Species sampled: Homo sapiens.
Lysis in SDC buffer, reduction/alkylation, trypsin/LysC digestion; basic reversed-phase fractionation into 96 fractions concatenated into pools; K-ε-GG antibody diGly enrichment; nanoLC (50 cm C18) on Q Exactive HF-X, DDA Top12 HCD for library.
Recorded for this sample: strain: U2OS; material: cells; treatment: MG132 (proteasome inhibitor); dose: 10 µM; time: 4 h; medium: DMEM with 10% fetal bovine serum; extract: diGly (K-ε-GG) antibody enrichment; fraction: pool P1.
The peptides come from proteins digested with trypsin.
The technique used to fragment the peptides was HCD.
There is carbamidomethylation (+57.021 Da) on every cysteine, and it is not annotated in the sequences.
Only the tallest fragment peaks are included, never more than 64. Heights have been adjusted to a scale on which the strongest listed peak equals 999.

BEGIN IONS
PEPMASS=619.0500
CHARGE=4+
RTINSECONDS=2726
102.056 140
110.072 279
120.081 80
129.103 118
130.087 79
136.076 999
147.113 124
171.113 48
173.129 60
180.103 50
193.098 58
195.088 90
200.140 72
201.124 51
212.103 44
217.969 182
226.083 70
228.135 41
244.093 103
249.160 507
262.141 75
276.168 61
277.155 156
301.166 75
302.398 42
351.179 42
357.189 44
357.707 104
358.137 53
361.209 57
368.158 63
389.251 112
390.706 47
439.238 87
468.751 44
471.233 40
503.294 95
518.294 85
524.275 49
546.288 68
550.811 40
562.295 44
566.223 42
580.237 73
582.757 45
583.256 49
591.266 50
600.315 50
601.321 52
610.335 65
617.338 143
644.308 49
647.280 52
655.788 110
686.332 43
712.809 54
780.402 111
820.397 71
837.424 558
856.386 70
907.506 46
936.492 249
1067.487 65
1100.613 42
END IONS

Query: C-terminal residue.
Lysine (K)

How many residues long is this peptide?
20 amino acid residues.

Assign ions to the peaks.
y1 +K = 147.113, y2 +K[GG] = 389.251, y3 +N = 503.294, y4 +N = 617.338, y5 +Y = 780.402, y5 2+ = 390.706, y6 +G = 837.424, y7 +V = 936.492, y7 2+ = 468.751, b2 +YL = 277.155, b5 +TEH = 644.308, b7 +PD = 856.386, b9 +PN = 1067.487, b10 2+ +N = 591.266, b11 2+ +E = 655.788, b12 2+ +N = 712.809, y1-H2O = 129.103, y1-NH3 = 130.087, y4-NH3 = 600.315, y6-NH3 = 820.397, b10-NH3 2+ = 582.757, b11-NH3 2+ = 647.280, a2 = 249.160, internal-NI-CO = 200.140, internal-PN = 212.103, internal-NE-H2O = 226.083, internal-NI = 228.135, internal-NE = 244.093, internal-NK[GG] = 357.189, internal-NNE = 358.137, internal-TEH = 368.158, internal-NNK[GG] = 471.233, immonium E = 102.056, immonium H = 110.072, immonium Y = 136.076, b10-NH3 2+ isotope = 583.256

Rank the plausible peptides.
1) YLTEHPDPNNENIVGYNNK[GG]K [99%]

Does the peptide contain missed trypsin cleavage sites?
No, none.

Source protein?
Pre-mRNA-processing-splicing factor 8 (PRPF8, Q6P2Q9), residues 1113 to 1132.

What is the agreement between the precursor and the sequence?
The deviation from the calculated m/z of 619.0490 is +1.6 ppm.

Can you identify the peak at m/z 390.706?
The peak at m/z 390.706 is assigned to y5 2+, which represents the last 5 residues (YNNKK), charge 2+.